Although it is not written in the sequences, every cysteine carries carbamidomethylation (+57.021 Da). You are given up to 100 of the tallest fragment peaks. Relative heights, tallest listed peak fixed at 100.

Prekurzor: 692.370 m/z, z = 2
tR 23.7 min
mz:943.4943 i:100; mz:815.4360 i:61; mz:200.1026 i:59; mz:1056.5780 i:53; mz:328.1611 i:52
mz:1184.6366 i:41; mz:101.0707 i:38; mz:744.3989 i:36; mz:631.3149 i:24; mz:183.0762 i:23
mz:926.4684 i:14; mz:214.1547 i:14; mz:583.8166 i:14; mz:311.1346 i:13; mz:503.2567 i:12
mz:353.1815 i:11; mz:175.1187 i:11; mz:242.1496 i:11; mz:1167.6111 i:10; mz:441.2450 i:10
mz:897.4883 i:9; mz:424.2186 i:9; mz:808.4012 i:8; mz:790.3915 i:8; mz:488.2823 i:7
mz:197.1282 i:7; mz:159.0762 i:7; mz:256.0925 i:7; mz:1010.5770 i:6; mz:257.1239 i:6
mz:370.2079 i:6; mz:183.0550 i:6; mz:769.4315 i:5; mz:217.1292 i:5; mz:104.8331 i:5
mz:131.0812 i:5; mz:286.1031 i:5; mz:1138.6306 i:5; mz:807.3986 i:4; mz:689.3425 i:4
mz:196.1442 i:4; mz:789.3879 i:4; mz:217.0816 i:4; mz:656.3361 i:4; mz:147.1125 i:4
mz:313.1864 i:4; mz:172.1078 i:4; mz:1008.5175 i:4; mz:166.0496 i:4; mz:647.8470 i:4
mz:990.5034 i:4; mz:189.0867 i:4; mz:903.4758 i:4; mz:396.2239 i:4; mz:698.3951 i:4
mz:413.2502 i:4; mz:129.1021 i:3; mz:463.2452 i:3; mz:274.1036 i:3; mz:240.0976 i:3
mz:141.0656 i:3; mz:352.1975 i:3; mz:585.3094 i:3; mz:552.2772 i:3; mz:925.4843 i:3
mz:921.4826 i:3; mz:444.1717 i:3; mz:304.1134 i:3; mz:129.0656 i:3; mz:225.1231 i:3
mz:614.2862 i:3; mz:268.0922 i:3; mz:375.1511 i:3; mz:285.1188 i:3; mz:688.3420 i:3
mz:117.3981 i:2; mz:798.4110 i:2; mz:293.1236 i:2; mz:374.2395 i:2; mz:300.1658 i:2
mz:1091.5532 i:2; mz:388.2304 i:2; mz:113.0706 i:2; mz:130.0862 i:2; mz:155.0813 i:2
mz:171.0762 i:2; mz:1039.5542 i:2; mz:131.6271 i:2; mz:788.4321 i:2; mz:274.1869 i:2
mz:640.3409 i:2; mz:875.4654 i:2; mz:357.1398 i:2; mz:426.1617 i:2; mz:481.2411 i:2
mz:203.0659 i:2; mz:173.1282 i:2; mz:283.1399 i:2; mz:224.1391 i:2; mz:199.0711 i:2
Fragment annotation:
y1 175.1187
y2 274.1869
y3 388.2304
y4 503.2567
y5 631.3149
y6 744.3989
y7 815.4360
y8 943.4943
y9 1056.5780
y10 1184.6366
b2 200.1026
b3 328.1611
b4 441.2450
b6 640.3409
y5-NH3 614.2862
y7-NH3 798.4110
y8-H2O 925.4843
y8-NH3 926.4684
y8-H2O(2+) 463.2452
y9-NH3 1039.5542
y10-NH3 1167.6111
y10-H2O(2+) 583.8166
y11-H2O(2+) 647.8470
b2-NH3 183.0762
b3-NH3 311.1346
b4-NH3 424.2186
b5-NH3 552.2772
a2 172.1078
a3 300.1658
a4 413.2502
int QI-CO 214.1547
int QI 242.1496
int QQ 257.1239
int IQA 313.1864
int QQI 370.2079
immonium Q 101.0707
Interpretation: AQQIQALQS(fo)NVR
How sure: highly likely, 90%
Modified residues: formylation on S9
Molecular formula: C57H98N20O20
Intensity explained: 73%
Bond coverage: 10 of 11
Precursor neutral mass: 1382.725 Da
Residues whose order the peaks leave open: A1-Q2

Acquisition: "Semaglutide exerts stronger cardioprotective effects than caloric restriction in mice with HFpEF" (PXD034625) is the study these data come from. Biological source: Mus musculus. Digestion protease: trypsin. Fragmentation type: HCD.